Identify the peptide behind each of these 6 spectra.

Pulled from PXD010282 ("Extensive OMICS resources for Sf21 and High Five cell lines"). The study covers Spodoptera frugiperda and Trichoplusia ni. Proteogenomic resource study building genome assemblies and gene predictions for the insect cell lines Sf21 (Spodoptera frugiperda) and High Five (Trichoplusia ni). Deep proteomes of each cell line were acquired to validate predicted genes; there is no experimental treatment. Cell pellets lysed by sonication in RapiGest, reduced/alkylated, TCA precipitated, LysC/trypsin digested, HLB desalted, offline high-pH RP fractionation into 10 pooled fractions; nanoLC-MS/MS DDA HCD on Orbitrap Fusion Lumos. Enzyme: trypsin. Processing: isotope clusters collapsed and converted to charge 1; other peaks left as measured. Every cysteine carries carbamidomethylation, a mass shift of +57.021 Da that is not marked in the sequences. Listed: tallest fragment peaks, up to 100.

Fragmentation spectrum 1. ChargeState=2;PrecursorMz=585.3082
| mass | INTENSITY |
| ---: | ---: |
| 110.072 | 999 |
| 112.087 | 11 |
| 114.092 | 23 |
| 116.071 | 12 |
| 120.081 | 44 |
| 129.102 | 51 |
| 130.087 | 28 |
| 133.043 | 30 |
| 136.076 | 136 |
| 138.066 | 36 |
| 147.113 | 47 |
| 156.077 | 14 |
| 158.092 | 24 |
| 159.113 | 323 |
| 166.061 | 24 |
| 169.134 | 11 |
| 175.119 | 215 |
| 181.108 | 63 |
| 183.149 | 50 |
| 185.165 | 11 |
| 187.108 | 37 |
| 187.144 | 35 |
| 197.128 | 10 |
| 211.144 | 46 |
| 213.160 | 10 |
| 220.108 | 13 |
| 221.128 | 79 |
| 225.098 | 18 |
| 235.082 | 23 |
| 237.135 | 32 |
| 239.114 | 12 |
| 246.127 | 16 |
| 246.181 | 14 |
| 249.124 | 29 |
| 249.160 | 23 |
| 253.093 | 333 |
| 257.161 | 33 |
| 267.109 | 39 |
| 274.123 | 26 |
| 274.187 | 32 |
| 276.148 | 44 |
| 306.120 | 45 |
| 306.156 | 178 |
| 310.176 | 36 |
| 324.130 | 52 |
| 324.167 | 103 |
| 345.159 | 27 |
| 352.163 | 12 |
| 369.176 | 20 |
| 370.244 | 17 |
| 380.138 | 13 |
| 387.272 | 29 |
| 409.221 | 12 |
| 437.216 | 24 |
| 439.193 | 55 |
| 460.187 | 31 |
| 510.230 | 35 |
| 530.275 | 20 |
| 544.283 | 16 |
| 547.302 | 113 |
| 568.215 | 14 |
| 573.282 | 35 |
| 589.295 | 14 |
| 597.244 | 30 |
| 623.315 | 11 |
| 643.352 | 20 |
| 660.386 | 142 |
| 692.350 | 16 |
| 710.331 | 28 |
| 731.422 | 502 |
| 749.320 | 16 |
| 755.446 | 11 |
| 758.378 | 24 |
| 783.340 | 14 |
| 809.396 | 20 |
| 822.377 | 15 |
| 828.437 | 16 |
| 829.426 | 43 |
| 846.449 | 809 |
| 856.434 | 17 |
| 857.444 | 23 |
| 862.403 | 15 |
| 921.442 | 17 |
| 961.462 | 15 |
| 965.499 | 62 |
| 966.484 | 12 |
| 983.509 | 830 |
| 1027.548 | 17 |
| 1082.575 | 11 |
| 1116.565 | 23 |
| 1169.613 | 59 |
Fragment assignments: 110.072 is immonium H, 112.087 is immonium R-NH3, 133.043 is immonium C(cam), 158.092 is y1-NH3, 159.113 is a2, 175.119 is y1, 185.165 is internal IV-CO, 187.108 is b2, 213.160 is internal IV, 225.098 is internal HD-CO, 237.135 is internal VH, 246.127 is internal LC-CO, 253.093 is internal HD, 257.161 is y2-NH3, 274.123 is internal LC, 274.187 is y2, 306.156 is b3-H2O, 324.130 is internal HDA, 324.167 is b3, 345.159 is internal ALC, 352.163 is internal VHD, 370.244 is y3-NH3, 387.272 is y3, 437.216 is internal HDAL, 439.193 is b4, 460.187 is internal DALC, 510.230 is b5, 530.275 is y4-NH3, 547.302 is y4, 623.315 is b6, 660.386 is y5, 731.422 is y6, 783.340 is b7, 828.437 is y7-H2O, 829.426 is y7-NH3, 846.449 is y7, 965.499 is y8-H2O, 966.484 is y8-NH3, 983.509 is y8, 1082.575 is y9, 1169.613 is p
Candidate: SVHDALCIVR (0.99)
Precursor mass error: -0.4 ppm; Share of listed intensity explained: 79%

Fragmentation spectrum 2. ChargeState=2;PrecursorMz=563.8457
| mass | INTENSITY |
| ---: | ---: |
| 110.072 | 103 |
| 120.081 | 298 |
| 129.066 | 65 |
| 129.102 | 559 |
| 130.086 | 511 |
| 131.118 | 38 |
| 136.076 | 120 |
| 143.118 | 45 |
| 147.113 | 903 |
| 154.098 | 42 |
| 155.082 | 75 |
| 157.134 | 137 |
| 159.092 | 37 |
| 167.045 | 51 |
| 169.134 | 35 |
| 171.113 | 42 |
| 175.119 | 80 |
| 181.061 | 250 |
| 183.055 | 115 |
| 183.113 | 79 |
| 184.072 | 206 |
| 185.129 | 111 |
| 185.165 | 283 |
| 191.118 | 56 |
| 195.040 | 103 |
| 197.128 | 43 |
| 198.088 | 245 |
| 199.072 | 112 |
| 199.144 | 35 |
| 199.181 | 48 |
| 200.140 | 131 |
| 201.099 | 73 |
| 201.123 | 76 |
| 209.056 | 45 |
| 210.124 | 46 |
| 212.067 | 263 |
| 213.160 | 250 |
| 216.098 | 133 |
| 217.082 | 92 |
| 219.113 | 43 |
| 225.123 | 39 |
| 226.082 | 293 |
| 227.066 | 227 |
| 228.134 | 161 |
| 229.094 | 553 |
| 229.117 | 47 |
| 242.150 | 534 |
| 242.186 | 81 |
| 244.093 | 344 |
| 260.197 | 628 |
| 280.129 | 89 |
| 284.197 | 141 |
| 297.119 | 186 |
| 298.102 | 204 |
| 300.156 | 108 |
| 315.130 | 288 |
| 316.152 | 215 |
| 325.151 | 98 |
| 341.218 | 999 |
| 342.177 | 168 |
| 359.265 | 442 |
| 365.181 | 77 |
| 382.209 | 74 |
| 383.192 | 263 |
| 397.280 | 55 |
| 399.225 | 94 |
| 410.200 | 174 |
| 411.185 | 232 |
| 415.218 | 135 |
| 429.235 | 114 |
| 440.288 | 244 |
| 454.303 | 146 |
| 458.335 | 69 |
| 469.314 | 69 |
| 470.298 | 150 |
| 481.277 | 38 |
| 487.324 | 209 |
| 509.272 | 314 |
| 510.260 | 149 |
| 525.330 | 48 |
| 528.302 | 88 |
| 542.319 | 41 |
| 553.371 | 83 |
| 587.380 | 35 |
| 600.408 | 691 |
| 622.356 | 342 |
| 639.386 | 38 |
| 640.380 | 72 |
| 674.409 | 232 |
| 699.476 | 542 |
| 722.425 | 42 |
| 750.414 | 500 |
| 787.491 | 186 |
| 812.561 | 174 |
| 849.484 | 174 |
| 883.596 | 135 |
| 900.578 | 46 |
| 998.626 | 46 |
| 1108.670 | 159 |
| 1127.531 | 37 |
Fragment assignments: 129.102 is y1-H2O, 130.086 is y1-NH3, 147.113 is y1, 157.134 is internal AL-CO, 185.129 is internal AL, 185.165 is internal LV-CO, 200.140 is internal QV-CO, 213.160 is internal LV, 216.098 is a2, 226.082 is b2-H2O, 227.066 is b2-NH3, 228.134 is internal QV, 242.150 is internal LQ, 242.186 is y2-H2O, 244.093 is b2, 260.197 is y2, 284.197 is internal ALV, 297.119 is b3-H2O, 298.102 is b3-NH3, 300.156 is internal DAL, 315.130 is b3, 341.218 is internal VLQ, 359.265 is y3, 397.280 is internal ALVL, 399.225 is internal DALV, 410.200 is b4-H2O, 411.185 is b4-NH3, 440.288 is internal VLQV, 454.303 is internal LVLQ, 469.314 is y4-H2O, 470.298 is y4-NH3, 487.324 is y4, 509.272 is b5-H2O, 510.260 is b5-NH3, 600.408 is y5, 622.356 is b6-H2O, 699.476 is y6, 750.414 is b7-H2O, 812.561 is y7, 849.484 is b8-H2O, 883.596 is y8, 998.626 is y9
Candidate: QDALVLQVIK (0.99)
Precursor mass error: +1.0 ppm; Share of listed intensity explained: 67%

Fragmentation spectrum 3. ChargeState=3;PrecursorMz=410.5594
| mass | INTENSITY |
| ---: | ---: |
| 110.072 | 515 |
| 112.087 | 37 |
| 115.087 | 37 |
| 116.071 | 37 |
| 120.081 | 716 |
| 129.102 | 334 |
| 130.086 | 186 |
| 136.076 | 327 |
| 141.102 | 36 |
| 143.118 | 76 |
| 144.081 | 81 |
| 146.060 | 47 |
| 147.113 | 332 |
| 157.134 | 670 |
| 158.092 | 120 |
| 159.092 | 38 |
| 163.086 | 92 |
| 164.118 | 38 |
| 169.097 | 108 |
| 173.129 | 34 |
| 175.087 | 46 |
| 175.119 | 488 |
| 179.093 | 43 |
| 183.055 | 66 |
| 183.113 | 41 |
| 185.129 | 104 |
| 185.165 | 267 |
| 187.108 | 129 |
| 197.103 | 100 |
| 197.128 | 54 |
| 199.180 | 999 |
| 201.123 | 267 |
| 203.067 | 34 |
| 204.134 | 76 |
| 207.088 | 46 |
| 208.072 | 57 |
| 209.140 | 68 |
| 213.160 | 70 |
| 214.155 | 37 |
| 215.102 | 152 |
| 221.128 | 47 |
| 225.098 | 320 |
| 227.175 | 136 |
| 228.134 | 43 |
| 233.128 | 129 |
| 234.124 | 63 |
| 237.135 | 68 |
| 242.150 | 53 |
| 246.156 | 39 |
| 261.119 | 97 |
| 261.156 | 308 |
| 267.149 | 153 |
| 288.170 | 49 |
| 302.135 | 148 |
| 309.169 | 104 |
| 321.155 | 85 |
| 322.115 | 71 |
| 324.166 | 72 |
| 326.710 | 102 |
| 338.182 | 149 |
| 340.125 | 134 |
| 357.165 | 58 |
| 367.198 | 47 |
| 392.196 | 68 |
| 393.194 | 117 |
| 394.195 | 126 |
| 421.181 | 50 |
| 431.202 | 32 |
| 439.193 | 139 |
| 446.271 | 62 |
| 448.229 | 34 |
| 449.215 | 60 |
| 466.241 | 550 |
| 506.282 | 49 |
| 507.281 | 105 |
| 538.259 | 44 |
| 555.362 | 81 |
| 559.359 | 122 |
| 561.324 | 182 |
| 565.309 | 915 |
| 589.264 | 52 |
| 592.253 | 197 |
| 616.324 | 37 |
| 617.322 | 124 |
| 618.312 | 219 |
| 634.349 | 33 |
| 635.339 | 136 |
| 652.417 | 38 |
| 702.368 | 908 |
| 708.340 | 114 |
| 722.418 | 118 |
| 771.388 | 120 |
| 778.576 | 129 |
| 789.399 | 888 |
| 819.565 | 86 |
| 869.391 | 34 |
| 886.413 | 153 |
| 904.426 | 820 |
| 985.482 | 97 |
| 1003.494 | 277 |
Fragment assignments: 110.072 is immonium H, 112.087 is immonium R-NH3, 136.076 is immonium Y, 158.092 is y1-NH3, 175.119 is y1, 185.165 is internal IV-CO, 187.108 is internal VD-CO, 197.103 is internal SH-CO, 199.180 is a2, 203.067 is internal DS, 207.088 is internal SH-H2O, 209.140 is internal HV-CO, 213.160 is internal IV, 215.102 is internal VD, 225.098 is internal SH, 227.175 is b2, 228.134 is internal VQ, 237.135 is internal HV, 302.135 is internal VDS, 321.155 is y2-NH3, 322.115 is internal DSH-H2O, 324.166 is internal SHV, 338.182 is y2, 340.125 is internal DSH, 439.193 is internal VDSH, 448.229 is y3-H2O, 449.215 is y3-NH3, 466.241 is y3, 565.309 is y4, 702.368 is y5, 771.388 is y6-H2O, 789.399 is y6, 886.413 is y7-H2O, 904.426 is y7, 985.482 is y8-H2O, 1003.494 is y8
Candidate: LIVDSHVQYR (0.99)
Precursor mass error: -0.0 ppm; Share of listed intensity explained: 57%

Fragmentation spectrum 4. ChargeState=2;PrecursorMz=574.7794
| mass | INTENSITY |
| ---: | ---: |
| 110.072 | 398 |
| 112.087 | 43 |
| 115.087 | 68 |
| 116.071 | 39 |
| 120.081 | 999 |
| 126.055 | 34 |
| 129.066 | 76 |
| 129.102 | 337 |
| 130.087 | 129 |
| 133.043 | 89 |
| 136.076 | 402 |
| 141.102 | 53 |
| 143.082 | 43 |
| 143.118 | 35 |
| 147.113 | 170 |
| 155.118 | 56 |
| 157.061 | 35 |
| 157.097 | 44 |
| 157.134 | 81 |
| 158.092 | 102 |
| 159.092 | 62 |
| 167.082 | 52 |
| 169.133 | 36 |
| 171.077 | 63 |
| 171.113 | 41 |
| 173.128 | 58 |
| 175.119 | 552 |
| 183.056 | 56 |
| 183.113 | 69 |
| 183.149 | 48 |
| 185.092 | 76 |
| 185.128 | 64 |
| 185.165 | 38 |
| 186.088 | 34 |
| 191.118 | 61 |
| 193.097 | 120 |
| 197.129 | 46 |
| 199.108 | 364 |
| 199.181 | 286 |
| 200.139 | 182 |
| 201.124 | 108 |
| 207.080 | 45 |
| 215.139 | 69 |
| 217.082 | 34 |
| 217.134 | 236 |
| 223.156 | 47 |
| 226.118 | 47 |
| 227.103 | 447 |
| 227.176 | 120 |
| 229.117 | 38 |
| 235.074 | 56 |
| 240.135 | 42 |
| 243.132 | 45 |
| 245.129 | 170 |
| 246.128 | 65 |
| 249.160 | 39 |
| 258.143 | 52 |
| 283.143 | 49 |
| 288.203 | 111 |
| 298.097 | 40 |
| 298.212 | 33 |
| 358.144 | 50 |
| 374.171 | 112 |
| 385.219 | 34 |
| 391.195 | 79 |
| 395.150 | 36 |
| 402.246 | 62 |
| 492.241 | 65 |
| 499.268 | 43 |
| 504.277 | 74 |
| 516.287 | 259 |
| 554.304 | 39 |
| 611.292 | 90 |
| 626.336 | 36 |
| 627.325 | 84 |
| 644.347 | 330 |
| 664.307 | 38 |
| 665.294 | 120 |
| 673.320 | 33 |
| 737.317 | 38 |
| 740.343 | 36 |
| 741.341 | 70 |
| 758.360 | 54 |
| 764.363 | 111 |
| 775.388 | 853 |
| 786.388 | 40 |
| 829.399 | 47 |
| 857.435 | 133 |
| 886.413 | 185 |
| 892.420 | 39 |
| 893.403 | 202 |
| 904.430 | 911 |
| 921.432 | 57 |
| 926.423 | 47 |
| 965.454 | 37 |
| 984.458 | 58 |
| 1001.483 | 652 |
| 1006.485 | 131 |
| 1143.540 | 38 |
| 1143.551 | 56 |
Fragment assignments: 112.087 is immonium R-NH3, 120.081 is immonium F, 158.092 is y1-NH3, 175.119 is y1, 199.108 is internal PE-CO, 217.134 is a2, 227.103 is internal PE, 245.129 is b2, 288.203 is y2, 358.144 is internal PEM, 374.171 is b3, 385.219 is y3-NH3, 402.246 is y3, 492.241 is y8-H2O++, 516.287 is y4, 627.325 is y5-NH3, 644.347 is y5, 758.360 is y6-NH3, 775.388 is y6, 886.413 is y7-H2O, 904.430 is y7, 984.458 is y8-NH3, 1001.483 is y8
Candidate: FPEMQNNLR (0.99)
Precursor mass error: -0.2 ppm; Share of listed intensity explained: 53%

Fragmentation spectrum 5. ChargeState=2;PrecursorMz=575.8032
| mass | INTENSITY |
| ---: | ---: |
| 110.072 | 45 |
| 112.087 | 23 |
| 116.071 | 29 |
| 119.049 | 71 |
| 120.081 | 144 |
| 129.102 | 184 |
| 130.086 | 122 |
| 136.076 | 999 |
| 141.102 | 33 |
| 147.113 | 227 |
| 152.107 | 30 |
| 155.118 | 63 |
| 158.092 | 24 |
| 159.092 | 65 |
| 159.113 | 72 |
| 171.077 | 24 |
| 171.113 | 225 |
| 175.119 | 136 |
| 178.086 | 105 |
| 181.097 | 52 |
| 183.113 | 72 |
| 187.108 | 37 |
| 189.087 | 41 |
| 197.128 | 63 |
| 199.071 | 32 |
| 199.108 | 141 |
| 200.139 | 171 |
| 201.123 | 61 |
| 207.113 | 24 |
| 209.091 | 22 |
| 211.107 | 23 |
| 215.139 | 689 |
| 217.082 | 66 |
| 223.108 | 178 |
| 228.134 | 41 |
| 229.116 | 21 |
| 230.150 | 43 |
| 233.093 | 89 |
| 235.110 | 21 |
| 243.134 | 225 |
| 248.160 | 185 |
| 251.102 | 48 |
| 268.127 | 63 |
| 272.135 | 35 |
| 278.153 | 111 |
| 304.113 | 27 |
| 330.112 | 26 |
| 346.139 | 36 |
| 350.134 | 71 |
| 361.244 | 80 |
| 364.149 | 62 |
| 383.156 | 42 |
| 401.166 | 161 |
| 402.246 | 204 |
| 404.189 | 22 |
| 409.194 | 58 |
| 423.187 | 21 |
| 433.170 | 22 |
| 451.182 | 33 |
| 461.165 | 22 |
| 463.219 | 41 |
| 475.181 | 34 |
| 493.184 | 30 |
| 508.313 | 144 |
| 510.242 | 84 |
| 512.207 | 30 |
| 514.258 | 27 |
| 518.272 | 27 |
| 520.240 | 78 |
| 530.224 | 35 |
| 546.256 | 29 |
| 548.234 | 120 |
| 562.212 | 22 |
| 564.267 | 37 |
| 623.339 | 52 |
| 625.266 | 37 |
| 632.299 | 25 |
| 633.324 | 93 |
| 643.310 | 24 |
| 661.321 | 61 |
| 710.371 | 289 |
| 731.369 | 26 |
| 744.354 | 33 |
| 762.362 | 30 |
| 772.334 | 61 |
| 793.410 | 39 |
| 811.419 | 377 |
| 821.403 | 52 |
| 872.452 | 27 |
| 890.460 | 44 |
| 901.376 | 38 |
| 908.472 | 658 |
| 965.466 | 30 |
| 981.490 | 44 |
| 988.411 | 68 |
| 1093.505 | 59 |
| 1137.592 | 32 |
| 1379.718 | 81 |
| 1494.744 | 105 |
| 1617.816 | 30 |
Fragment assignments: 120.081 is immonium F, 129.102 is y1-H2O, 130.086 is y1-NH3, 147.113 is y1, 215.139 is a2, 230.150 is y2-H2O, 243.134 is b2, 248.160 is y2, 304.113 is internal TSD, 350.134 is internal SDF, 361.244 is y3, 401.166 is internal PTSD, 451.182 is internal TSDF, 463.219 is internal SDFL, 508.313 is y4, 548.234 is internal PTSDF, 623.339 is y5, 661.321 is internal PTSDFL, 710.371 is y6, 793.410 is y7-H2O, 811.419 is y7, 890.460 is y8-H2O, 908.472 is y8
Candidate: LEPTSDFLTK (0.99)
Precursor mass error: +0.1 ppm; Share of listed intensity explained: 44%

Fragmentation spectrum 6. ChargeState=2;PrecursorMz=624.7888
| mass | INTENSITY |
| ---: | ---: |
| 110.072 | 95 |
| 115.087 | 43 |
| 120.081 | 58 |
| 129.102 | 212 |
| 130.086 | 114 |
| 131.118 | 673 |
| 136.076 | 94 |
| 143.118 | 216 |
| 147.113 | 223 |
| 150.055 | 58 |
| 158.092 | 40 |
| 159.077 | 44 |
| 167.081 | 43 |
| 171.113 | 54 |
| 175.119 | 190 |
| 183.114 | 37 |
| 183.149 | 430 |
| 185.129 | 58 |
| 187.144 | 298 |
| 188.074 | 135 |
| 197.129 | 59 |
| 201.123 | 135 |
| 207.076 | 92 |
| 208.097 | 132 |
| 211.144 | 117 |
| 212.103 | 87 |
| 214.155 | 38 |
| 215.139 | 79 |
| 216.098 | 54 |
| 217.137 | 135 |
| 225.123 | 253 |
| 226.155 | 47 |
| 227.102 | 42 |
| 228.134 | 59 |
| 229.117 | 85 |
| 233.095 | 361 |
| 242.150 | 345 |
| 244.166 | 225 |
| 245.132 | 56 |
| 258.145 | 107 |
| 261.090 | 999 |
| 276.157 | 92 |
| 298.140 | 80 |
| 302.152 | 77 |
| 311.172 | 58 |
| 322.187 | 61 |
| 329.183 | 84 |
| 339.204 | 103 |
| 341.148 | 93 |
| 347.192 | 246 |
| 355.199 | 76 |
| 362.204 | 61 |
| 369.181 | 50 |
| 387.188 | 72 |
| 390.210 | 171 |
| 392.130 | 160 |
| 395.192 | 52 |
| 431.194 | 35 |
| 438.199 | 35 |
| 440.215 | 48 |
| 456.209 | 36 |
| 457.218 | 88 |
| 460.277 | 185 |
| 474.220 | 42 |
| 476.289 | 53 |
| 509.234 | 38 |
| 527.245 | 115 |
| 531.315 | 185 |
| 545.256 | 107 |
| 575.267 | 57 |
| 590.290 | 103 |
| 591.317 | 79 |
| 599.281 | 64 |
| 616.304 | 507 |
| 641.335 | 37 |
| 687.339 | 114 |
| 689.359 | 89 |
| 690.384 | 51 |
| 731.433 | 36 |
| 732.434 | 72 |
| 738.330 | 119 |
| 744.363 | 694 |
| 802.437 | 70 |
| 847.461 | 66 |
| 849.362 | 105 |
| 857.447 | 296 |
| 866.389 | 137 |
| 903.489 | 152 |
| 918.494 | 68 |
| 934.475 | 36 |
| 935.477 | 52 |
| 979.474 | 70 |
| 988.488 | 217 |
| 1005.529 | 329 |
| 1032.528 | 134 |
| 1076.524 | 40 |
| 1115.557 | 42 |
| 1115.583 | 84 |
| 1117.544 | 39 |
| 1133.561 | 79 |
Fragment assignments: 158.092 is y1-NH3, 175.119 is y1, 216.098 is internal AGS, 233.095 is a2, 242.150 is internal LGA, 261.090 is b2, 298.140 is internal APE, 302.152 is internal MLG, 339.204 is internal LGAP, 390.210 is y4, 392.130 is b3, 431.194 is internal EMLG, 599.281 is y6-NH3, 616.304 is y6, 687.339 is y7, 744.363 is y8, 857.447 is y9, 988.488 is y10
Candidate: MEMLGAPEAGSR (0.99)
Precursor mass error: -0.6 ppm; Share of listed intensity explained: 34%